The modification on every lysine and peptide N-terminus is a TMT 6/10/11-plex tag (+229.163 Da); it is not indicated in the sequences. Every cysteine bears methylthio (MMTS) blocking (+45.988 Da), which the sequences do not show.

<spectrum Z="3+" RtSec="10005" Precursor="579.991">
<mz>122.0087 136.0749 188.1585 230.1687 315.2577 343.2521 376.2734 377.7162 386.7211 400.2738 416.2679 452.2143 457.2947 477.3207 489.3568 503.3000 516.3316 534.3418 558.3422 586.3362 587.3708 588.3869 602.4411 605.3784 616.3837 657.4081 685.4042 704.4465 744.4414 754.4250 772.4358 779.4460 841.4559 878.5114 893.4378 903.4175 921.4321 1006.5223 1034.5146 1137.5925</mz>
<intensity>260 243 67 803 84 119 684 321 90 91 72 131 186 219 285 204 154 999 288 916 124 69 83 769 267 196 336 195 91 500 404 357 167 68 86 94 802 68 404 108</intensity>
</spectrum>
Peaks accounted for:
ion	m/z
y1	376.2734
y2	477.3207
y3	534.3418
y4	605.3784
y5	704.4465
b1	343.2521
b2	400.2738
b3	457.2947
b4	586.3362
b5	685.4042
b6	772.4358
b7	921.4321
b8	1034.5146
y3-18	516.3316
y4-18	587.3708
b6-18	754.4250
b7-18	903.4175
a1	315.2577
a4	558.3422
a5	657.4081
a6	744.4414
a7	893.4378
a8	1006.5223
tag ion	230.1687
Suggested sequence: LGGEVSCLVAGTK - 99%
Chemical formula: C69[13C]8H134N16[15N]2O22S2; Theoretical neutral mass: 1736.9571 Da; Cleavages seen: 12 of 12; Precursor neutral mass: 1736.951 Da; Residues the ladder does not order: none

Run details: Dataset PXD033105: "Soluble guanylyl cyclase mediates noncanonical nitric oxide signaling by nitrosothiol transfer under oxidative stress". Organisms in this study: Mus musculus and Rattus norvegicus. The digesting enzyme was trypsin. MS used: Q Exactive HF.